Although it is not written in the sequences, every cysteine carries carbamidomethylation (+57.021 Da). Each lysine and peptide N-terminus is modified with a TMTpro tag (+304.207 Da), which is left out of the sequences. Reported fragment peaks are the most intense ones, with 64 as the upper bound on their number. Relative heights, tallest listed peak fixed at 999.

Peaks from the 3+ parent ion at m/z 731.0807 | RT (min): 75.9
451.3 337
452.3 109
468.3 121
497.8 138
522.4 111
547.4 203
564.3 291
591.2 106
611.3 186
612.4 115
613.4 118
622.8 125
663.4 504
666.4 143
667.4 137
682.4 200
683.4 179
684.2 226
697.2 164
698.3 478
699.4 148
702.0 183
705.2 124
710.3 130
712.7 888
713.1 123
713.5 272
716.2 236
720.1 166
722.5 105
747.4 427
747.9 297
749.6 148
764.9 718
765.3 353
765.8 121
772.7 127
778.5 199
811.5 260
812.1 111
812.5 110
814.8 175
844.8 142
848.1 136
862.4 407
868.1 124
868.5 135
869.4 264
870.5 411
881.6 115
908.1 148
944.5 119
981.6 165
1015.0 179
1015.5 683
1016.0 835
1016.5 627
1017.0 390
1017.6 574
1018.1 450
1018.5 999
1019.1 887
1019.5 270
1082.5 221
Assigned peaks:
451.3 y1
564.3 y2
663.4 y3
778.5 y4
747.4 y10++
812.1 y11++
862.4 y12++
468.3 b1
698.3 b3
811.5 b4
764.9 b10++
452.3 y1 13C
699.4 b3 13C
Best match: YTELPYGREDVLK
Assignment confidence: 99%
Elemental formula: C88[13C]14H161N19[15N]4O29 | Explained intensity: 23% | Bonds covered: 8 of 12 | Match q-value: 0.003 | Neutral mass: 2190.220 Da | Order not fixed by the main ion series: P5-E9

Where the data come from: organism=Macaca mulatta. Sample details: run type: fraction series; material: seminal fluid; mixed conditions: pre-THC, moderate THC, heavy THC and post-discontinuation samples plus pooled reference. The digesting enzyme was trypsin. The experiment used Orbitrap Fusion as its mass spectrometer. MS2 resolution: low (0.5 m/z tolerance).